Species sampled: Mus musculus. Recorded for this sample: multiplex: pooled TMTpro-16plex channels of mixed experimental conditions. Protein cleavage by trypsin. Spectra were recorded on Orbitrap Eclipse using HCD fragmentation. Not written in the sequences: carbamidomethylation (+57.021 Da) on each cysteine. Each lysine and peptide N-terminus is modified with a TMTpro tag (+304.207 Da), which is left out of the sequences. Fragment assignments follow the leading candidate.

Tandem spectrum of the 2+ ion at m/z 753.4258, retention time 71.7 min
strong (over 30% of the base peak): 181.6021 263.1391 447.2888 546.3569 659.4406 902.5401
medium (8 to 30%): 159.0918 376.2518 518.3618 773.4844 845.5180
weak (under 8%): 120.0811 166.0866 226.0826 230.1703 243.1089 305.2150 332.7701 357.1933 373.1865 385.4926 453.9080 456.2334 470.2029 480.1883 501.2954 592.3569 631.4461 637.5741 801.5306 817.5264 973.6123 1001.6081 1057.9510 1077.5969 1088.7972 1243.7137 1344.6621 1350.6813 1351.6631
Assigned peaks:
ion	m/z
y1 +F	166.0866
y2 +P	263.1391
b1 +A	376.2518
b2 +A	447.2888
b3 +V	546.3569
b4 +L	659.4406
b5 +W	845.5180
b6 +G	902.5401
b7 +V	1001.6081
b9 +NQ	1243.7137
y3-H2O	373.1865
a3	518.3618
a4	631.4461
a5	817.5264
a7	973.6123
internal NQ	243.1089
internal LWG	357.1933
imm. F	120.0811
imm. W	159.0918
tag ion	305.2150
First choice: AAVLWGVNQPF, high
PTMs: only the fixed ones; Error: +0.5 ppm; Bond coverage: 9 of 10; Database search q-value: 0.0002; Source protein: All-trans-retinol dehydrogenase [NAD(+)] ADH7 (Adh7, Q64437); Residues: 12-22; Protein's organism: Mus musculus; Cleavage: one end was not made by the enzyme